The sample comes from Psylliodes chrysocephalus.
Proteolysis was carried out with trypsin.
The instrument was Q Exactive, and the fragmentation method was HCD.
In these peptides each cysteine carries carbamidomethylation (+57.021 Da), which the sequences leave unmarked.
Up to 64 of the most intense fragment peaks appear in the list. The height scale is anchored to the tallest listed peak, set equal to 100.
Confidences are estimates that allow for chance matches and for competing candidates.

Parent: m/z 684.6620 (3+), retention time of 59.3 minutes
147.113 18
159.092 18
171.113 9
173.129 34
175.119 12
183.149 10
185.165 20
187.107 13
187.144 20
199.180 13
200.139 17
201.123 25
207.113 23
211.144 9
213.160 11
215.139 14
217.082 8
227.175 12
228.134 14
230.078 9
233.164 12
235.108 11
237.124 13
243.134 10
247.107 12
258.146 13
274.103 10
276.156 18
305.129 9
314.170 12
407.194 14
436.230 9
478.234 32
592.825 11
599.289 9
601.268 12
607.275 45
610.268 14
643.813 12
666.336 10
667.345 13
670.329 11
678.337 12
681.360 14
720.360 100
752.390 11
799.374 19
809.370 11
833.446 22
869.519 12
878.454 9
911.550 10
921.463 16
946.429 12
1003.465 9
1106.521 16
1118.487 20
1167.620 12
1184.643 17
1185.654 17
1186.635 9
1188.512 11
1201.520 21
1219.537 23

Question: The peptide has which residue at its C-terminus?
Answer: K = lysine.

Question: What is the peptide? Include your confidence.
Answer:
- YANLHAEFGDTIIEAMEK - confident

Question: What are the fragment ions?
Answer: y1 (147.113) | internal TI-CO (187.144) | internal II-CO (199.180) | internal NL-CO (200.139) | a2 (207.113) | internal TI (215.139) | internal DT (217.082) | internal II (227.175) | internal NL (228.134) | b2 (235.108) | internal IE (243.134) | y2-H2O (258.146) | internal GDT (274.103) | y2 (276.156) | internal IEA (314.170) | y3 (407.194) | internal ANLH (436.230) | y4 (478.234) | b5 (599.289) | b11-H2O++ (601.268) | y5 (607.275) | b11++ (610.268) | b6 (670.329) | y6 (720.360) | b7 (799.374) | y7 (833.446) | b8 (946.429) | b9 (1003.465) | b10 (1118.487) | b11-H2O (1201.520) | b11 (1219.537)

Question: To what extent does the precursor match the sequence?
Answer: The m/z should be 684.6629 in theory, so the error is -1.4 ppm.